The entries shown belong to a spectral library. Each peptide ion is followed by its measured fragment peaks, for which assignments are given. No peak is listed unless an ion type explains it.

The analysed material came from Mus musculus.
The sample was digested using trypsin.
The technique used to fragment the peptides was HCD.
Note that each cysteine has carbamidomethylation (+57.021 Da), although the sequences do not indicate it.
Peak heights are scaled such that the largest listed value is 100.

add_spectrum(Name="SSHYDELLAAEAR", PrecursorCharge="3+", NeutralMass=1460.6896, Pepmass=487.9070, ions={158.093: (9, "y1-NH3"), 175.120: (24, "y1"), 229.131: (7, "y2-NH3"), 246.158: (43, "y2"), 312.134: (11, "b3"), 375.203: (19, "y3"), 475.204: (7, "b4"), 517.279: (100, "y5"), 590.229: (17, "b5"), 630.362: (26, "y6"), 635.321: (14, "y11-H2O²⁺"), 701.261: (8, "b6-H2O"), 719.271: (43, "b6"), 804.365: (8, "a7"), 814.345: (8, "b7-H2O"), 832.356: (30, "b7")})
Match probability: 0.99